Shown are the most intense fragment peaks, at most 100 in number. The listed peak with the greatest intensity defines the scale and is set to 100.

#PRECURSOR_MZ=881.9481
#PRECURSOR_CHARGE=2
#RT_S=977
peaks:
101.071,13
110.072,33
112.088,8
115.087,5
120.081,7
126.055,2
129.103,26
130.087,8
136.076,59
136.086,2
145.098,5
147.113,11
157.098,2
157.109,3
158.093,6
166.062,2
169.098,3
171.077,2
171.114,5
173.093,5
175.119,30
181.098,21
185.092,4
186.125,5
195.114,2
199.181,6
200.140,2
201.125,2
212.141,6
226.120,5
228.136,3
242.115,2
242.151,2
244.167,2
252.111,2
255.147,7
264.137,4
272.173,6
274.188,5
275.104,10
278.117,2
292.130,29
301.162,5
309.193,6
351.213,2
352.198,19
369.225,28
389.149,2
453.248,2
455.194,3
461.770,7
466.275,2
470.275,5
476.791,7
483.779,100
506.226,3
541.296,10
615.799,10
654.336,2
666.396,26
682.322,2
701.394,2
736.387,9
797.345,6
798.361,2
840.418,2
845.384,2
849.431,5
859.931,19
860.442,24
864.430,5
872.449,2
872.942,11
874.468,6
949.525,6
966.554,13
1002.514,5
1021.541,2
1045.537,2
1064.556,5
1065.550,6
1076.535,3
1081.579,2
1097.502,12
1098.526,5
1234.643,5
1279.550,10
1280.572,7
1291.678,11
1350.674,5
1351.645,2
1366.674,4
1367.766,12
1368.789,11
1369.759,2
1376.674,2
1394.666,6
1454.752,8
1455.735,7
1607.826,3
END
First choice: YQYGGLN[Deamidated]SGRPVTPPR (almost certain, 99%)
Formula: C78H119N23O24
Bonds covered: 9 of 15
Source protein: Serine/threonine-protein phosphatase PP1-beta catalytic subunit (PPP1CB, P62140)
Location: 304-319
Protein's organism: Homo sapiens
Annotation: 101.071 [imm. Q], 112.088 [imm. R-NH3], 136.076 [imm. Y], 157.109 [y1-H2O], 158.093 [y1-NH3], 171.114 [int(GL)], 175.119 [y1], 195.114 [int(PP)], 201.125 [int(VT)], 228.136 [int(GGL)], 255.147 [y2-NH3], 264.137 [a2], 272.173 [y2], 275.104 [b2-NH3], 278.117 [int(YGG)], 292.130 [b2], 301.162 [int(SGR)], 351.213 [y3-H2O], 352.198 [y3-NH3], 369.225 [y3], 453.248 [y4-NH3], 455.194 [b3], 470.275 [y4], 483.779 [y9++], 541.296 [y10++], 666.396 [y6], 682.322 [b6], 736.387 [y14++], 797.345 [b7], 872.942 [precursor-H2O++], 949.525 [y9-NH3], 966.554 [y9], 1064.556 [y10-NH3], 1065.550 [y10-NH3 isotope], 1081.579 [y10], 1097.502 [b10], 1291.678 [y13-NH3], 1366.674 [a13], 1376.674 [b13-H2O], 1394.666 [b13], 1454.752 [y14-NH3]

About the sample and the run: The sample was prepared from Homo sapiens. Sample details: run type: fraction series; material: post-mortem brain tissue; clinical group: dementia; fraction: ERLIC fraction 04. The proteins underwent trypsin digestion. Ion dissociation was performed by HCD.